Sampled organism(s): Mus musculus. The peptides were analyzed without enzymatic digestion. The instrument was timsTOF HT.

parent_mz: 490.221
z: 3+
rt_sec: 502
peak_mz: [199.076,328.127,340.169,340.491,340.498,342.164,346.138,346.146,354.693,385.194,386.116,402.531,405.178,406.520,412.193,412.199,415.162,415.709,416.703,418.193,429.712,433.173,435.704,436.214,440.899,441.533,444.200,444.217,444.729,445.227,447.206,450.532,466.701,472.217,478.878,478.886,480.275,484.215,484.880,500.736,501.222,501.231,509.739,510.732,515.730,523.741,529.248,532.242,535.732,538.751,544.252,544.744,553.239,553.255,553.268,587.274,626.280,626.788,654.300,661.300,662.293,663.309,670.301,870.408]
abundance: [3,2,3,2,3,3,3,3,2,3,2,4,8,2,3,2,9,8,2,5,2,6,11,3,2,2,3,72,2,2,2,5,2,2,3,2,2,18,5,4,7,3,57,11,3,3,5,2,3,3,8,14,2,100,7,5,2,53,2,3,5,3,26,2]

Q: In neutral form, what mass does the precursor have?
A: 1467.641 Da, where the mass equals 3 times (m/z − 1.00728).

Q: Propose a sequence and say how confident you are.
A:
  ESFSMGSRGHMSR - 99%

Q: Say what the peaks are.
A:
346.138	b3-H2O
415.709	y7 2+
418.193	y11 3+
433.173	b4-H2O
435.704	y8-NH3 2+
444.217	y8 2+
447.206	y12 3+
484.215	p-H2O 3+
500.736	y9-H2O 2+
501.222	y9-NH3 2+
509.739	y9 2+
544.252	y10-H2O 2+
544.744	y10-NH3 2+
553.255	y10 2+
587.274	y5
626.788	y11 2+
661.300	y12-H2O 2+
670.301	y12 2+
870.408	y8-NH3